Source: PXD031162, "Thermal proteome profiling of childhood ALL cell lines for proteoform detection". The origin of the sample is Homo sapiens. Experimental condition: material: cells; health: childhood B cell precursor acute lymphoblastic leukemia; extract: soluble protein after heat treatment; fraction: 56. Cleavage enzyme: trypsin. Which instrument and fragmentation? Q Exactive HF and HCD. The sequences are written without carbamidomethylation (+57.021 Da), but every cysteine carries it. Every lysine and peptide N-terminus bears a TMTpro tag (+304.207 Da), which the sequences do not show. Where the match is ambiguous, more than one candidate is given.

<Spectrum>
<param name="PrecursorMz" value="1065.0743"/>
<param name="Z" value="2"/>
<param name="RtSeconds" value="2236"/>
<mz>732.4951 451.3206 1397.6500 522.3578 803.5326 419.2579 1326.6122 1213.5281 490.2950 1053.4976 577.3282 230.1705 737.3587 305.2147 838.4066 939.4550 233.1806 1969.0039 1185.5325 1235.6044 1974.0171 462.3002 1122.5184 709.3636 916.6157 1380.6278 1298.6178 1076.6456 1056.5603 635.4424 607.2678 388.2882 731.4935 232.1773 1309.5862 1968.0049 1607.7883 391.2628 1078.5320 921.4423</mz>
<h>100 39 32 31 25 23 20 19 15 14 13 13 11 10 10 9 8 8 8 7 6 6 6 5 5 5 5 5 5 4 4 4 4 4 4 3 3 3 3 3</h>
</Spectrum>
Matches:
  NASCTTNCLAPLAK: 99%
Chemical formula: C77[13C]14H155N21[15N]4O28S2
Monoisotopic mass: 2128.1266 Da
Precursor error: +3.5 ppm
Explained intensity: 86%
Cleavages seen: 13 of 13
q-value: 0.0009
Neutral mass: 2128.134 Da
Peptide ends: one end was not made by the enzyme
Assigned peaks: 451.3206 -> y1; 522.3578 -> y2; 635.4424 -> y3; 732.4951 -> y4; 803.5326 -> y5; 916.6157 -> y6; 1076.6456 -> y7; 419.2579 -> b1; 490.2950 -> b2; 577.3282 -> b3; 737.3587 -> b4; 838.4066 -> b5; 939.4550 -> b6; 1053.4976 -> b7; 1213.5281 -> b8; 1326.6122 -> b9; 1397.6500 -> b10; 1607.7883 -> b12; 921.4423 -> b6-H2O; 1309.5862 -> b9-NH3; 1380.6278 -> b10-NH3; 391.2628 -> a1; 462.3002 -> a2; 709.3636 -> a4; 1185.5325 -> a8; 1298.6178 -> a9; 1056.5603 -> precursor-NH3(2+); 305.2147 -> intact tag